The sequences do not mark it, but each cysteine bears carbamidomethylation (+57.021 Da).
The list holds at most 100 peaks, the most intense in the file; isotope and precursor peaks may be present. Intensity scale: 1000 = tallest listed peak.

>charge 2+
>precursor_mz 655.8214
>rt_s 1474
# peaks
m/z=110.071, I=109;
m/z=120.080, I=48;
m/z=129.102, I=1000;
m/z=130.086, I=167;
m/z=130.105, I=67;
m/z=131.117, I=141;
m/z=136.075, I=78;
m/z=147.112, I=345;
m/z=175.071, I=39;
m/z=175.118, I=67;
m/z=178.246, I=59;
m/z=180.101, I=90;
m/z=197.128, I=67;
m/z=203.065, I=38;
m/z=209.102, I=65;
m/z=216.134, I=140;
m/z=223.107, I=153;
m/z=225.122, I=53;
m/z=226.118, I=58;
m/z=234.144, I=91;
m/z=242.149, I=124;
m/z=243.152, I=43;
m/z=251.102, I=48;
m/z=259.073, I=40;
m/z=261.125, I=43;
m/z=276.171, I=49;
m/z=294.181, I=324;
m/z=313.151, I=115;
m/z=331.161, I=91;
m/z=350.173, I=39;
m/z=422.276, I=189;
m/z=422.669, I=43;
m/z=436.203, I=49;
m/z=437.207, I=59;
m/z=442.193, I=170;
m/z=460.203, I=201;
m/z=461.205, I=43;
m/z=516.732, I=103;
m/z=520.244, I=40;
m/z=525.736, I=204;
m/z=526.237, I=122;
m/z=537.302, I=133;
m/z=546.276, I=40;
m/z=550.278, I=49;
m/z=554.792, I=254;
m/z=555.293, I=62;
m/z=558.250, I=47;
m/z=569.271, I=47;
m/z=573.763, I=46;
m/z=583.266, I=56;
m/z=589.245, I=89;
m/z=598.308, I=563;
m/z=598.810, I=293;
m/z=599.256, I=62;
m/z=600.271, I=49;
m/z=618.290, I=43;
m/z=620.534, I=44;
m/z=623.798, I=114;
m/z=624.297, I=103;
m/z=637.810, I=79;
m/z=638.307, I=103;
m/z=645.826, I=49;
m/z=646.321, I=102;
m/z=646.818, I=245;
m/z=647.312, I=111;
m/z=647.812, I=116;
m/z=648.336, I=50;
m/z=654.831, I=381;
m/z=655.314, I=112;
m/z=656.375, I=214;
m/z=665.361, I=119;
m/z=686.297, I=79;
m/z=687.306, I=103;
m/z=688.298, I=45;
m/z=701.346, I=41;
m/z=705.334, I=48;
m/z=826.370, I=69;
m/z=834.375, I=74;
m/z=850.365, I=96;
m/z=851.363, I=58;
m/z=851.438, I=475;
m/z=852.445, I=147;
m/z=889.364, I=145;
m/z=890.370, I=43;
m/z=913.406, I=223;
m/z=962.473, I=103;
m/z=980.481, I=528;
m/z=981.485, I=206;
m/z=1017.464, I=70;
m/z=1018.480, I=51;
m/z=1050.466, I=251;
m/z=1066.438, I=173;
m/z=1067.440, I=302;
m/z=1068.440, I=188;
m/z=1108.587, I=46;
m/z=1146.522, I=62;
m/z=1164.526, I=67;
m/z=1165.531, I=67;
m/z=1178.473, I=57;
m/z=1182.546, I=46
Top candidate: DSKEWQDKFK
Match confidence: near certain
Modifications: none; Elemental formula: C59H87N15O19; Monoisotopic mass: 1309.6303 Da; Error: -1.5 ppm; Bond coverage: 9 of 9; Source protein: Na(+)-translocating NADH-quinone reductase subunit C (nqrC, A0A2M8TJL9); Protein positions: 166-175; Taxon: Prevotella intermedia; Order not shown by the fragments: none
Explained peaks:
* 129.102 = y1-H2O
* 598.308 = y9(2+)
* 980.481 = y7
* 851.438 = y6
* 147.112 = y1
* 294.181 = y2
* 598.810 = y9(2+) M+1
* 554.792 = y8(2+)
* 646.818 = prec-H2O(2+)
* 981.485 = y7 M+1
* 460.203 = b4
* 422.276 = y3
* 442.193 = b4-H2O
* 130.086 = y1-NH3
* 852.445 = y6 M+1
* 889.364 = b7
* 216.134 = int. SK
* 537.302 = y4
* 665.361 = y5
* 647.812 = prec-NH3(2+) M+1
* 313.151 = b3-H2O
* 647.312 = prec-NH3(2+)
* 962.473 = y7-H2O
* 331.161 = b3
* 1017.464 = b8
* 1165.531 = b9 M+1
* 130.105 = y1-H2O M+1
* 1164.526 = b9
* 1146.522 = b9-H2O
* 555.293 = y8(2+) M+1
* 648.336 = y5-NH3
* 276.171 = y2-H2O
* 120.080 = immonium F
* 573.763 = b9-H2O(2+)
* 461.205 = b4 M+1
* 890.370 = b7 M+1
* 546.276 = y8-NH3(2+)
* 175.071 = a2
* 203.065 = b2

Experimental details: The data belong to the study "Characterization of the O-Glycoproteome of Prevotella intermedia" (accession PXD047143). Sample from Prevotella intermedia ATCC 25611 = DSM 20706. Recorded for this sample: strain: ATCC 25611. Digestion enzyme: trypsin. Acquisition was done on Orbitrap Fusion Lumos.